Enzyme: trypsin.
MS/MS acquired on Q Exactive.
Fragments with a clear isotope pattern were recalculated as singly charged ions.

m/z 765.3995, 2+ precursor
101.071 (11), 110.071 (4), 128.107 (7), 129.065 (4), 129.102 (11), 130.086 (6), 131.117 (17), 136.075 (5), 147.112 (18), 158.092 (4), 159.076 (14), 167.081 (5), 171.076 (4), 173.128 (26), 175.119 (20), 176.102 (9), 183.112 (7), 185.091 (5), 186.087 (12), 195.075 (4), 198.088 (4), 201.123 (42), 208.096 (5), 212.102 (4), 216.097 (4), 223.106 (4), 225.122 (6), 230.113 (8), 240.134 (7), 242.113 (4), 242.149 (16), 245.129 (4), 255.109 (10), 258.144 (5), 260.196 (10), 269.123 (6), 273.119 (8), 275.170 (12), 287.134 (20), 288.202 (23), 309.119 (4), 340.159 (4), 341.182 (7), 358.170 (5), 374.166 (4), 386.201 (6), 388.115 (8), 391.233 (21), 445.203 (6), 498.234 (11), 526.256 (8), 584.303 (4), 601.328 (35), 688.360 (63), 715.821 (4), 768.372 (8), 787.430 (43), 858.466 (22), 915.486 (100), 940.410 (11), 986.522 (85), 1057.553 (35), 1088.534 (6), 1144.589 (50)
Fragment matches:
915.486 → y9
986.522 → y10
688.360 → y6
1144.589 → y12
787.430 → y7
201.123 → b2
601.328 → y5
1057.553 → y11
173.128 → a2
288.202 → y2
858.466 → y8
287.134 → internal TGQ
175.119 → y1
159.076 → internal TG
186.087 → internal GQ
101.071 → imm Q
255.109 → internal GQS-H2O
526.256 → b6-H2O
273.119 → internal GQS
230.113 → internal SAA
240.134 → b3-H2O
183.112 → b2-H2O
386.201 → b4
269.123 → internal TGQ-H2O
167.081 → internal SP-H2O
258.144 → b3
358.170 → internal QSAA
185.091 → internal SP
216.097 → internal QS
198.088 → internal QS-H2O
129.065 → internal AG
374.166 → internal TGQS
584.303 → y5-NH3
212.102 → internal SAA-H2O
158.092 → y1-NH3
Candidate: VTGQSAAGAVSPSEIR
Est. probability: 0.99
Modifications: none
Theoretical neutral mass: 1528.7845 Da
Bonds covered: 12 of 15
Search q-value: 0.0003